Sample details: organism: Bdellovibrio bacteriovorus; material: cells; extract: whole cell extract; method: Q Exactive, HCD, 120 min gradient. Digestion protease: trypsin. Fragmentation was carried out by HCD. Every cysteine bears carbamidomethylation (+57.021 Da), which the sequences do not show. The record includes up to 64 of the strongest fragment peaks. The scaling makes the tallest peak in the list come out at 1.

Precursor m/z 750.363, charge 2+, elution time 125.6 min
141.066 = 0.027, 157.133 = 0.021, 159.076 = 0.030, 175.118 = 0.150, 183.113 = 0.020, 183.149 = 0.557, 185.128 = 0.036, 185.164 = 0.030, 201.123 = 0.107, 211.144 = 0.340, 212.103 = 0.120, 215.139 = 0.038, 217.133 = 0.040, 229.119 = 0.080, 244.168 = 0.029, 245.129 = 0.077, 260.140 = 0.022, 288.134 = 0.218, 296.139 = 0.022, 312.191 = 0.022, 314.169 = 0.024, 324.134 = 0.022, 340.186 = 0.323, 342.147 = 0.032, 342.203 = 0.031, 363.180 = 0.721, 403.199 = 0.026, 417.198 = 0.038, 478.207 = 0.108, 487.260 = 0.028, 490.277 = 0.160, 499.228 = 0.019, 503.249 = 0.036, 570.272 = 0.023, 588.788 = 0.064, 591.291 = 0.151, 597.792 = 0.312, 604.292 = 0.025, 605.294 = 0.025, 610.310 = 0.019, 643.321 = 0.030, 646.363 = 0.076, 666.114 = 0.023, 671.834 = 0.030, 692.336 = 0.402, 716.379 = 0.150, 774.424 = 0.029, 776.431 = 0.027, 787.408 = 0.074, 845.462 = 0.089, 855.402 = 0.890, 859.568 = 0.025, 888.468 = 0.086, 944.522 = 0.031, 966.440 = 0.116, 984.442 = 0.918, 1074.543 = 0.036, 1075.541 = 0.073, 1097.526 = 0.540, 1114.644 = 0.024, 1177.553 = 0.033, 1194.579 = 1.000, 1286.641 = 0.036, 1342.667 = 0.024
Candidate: GTFPLEYTLDGMR (very high, 99%)
Elemental formula: C67H102N16O21S
Matched intensity: 71%
Cleavages seen: 10 of 12
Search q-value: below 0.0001
Protein: Phosphoglucosamine mutase (glmM, Q6MLS4)
Location: 174-186
Organism: Bdellovibrio bacteriovorus
Observed mass: 1498.711 Da
Order not shown by the fragments: G1-T2, G11-M12
Labelled peaks:
* 984.44 = y8
* 855.40 = y7
* 363.18 = y3
* 183.15 = int(PL-28)
* 1097.53 = y9
* 692.34 = y6
* 211.14 = int(PL)
* 340.19 = int(PLE)
* 597.79 = y10(2+)
* 288.13 = b3-18
* 591.29 = y5
* 175.12 = y1
* 966.44 = y8-18
* 478.21 = y4
* 201.12 = int(LD-28)
* 229.12 = int(LD)
* 245.13 = int(FP)
* 588.79 = y10-18(2+)
* 217.13 = int(FP-28)
* 215.14 = int(TL)
* 503.25 = int(PLEY)
* 1177.55 = y10-17
* 159.08 = b2
* 141.07 = b2-18
* 403.20 = b4